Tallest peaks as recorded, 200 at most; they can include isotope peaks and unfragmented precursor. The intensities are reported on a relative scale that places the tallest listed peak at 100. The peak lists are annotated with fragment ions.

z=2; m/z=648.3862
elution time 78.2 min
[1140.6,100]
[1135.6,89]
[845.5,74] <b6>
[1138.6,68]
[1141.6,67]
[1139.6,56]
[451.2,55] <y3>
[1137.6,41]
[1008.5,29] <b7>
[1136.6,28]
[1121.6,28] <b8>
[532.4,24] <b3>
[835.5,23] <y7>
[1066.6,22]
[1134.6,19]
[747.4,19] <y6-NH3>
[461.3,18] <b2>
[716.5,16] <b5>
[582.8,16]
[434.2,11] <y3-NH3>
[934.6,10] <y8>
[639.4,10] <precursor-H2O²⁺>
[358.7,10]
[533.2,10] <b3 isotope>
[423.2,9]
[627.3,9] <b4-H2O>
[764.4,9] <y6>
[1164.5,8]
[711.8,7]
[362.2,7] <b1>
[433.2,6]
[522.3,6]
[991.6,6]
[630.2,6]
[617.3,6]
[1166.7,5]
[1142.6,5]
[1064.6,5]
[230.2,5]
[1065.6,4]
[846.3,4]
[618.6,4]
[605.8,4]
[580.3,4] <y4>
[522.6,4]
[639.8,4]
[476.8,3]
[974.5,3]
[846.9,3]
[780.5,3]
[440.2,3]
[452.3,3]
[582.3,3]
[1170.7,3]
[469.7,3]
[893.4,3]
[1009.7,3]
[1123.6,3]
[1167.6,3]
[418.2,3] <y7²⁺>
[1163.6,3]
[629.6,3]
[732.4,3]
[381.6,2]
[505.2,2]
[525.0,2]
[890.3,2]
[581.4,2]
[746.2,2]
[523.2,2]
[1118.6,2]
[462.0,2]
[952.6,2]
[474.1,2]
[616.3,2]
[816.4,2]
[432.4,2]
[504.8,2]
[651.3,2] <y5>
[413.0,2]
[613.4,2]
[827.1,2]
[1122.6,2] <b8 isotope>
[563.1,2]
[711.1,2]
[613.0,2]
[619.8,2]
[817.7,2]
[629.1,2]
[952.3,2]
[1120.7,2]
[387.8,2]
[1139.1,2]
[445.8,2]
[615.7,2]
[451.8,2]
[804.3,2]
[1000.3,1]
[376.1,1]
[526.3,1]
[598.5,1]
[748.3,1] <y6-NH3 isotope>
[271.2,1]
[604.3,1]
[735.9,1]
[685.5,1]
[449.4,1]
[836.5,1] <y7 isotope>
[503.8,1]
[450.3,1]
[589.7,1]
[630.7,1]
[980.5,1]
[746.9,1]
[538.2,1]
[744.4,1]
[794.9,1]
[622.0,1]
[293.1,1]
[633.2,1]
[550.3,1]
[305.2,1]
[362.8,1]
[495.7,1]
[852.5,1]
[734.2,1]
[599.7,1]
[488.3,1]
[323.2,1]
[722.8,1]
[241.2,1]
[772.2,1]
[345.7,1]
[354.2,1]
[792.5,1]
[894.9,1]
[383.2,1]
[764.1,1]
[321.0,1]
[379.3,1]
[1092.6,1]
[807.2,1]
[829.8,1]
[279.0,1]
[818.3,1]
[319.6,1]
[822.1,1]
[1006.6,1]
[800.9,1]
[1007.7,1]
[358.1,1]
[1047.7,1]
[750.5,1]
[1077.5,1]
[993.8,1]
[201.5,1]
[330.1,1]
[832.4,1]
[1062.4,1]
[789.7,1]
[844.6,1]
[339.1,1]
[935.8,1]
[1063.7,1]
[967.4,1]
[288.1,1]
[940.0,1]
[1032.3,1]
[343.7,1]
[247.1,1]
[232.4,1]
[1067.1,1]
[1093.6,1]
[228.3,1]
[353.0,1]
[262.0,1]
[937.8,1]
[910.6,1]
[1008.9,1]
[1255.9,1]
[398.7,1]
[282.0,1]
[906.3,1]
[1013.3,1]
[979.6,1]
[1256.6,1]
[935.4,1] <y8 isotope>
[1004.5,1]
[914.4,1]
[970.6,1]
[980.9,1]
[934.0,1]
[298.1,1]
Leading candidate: [+304.2071]-GVALAEYLR
P(correct): 99%
Formula: C53[13C]7H99N13[15N]2O16
Mass error: +0.7 ppm
Share of listed intensity explained: 31%
Protein: Trehalose 6-phosphate phosphatase (KY5_3677c, A0A291QB58)
Position in protein: 207-215
Organism: Streptomyces formicae

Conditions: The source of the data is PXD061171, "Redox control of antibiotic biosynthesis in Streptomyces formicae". In terms of species, the sample is from Streptomyces formicae. The sample: material: whole-cell biomass; medium: SFM agar; time: 5 days growth. Protein digestion was performed with trypsin. Tandem mass spectra were obtained on Orbitrap Eclipse by means of CID fragmentation. Fragment masses are of low resolution, good to about 0.5 m/z.